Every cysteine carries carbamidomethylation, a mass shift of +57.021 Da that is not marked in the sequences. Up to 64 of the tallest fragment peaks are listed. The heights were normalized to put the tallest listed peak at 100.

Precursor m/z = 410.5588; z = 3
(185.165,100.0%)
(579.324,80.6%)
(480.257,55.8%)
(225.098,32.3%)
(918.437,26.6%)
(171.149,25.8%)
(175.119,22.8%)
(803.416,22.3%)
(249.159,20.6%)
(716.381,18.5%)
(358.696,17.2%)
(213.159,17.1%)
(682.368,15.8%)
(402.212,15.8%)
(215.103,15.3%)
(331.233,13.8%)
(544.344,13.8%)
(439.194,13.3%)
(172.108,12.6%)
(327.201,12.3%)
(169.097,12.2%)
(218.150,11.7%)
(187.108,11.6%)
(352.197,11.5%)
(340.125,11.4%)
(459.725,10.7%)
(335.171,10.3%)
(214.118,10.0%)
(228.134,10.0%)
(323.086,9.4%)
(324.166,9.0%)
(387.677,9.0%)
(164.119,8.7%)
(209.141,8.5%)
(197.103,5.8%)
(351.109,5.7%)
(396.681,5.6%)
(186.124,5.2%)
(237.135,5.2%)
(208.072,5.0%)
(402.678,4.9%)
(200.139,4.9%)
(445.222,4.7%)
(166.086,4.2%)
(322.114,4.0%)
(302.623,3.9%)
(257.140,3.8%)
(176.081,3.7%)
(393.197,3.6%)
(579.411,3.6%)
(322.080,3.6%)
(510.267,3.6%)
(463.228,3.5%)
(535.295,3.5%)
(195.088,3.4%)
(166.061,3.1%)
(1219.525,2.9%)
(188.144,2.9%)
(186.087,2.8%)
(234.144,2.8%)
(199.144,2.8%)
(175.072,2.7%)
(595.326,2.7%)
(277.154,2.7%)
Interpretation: LVVDSHVQYR[Methyl]
ID confidence: 75%
Precursor neutral mass: 1228.655 Da
Ion assignments:
a2: 185.165
y4: 579.324
y3: 480.257
SH internal: 225.098
y7: 918.437
VV-CO internal: 171.149
y6: 803.416
y5: 716.381
y5^2+: 358.696
b2: 213.159
y6^2+: 402.212
VD internal: 215.103
VDSH internal: 439.194
y1-NH3: 172.108
VD-CO internal: 187.108
y2: 352.197
DSH internal: 340.125
y7^2+: 459.725
y2-NH3: 335.171
VQ internal: 228.134
SHV internal: 324.166
HV-CO internal: 209.141
SH-CO internal: 197.103
HV internal: 237.135
VQ-CO internal: 200.139
DSH-H2O internal: 322.114
y3-NH3: 463.228
VV internal: 199.144

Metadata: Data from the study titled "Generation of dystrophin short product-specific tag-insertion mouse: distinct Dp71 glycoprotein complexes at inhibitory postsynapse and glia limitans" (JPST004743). The sample was obtained from Mus musculus. The proteins were cleaved with trypsin. Fragmentation was carried out by HCD, with Q Exactive as the instrument.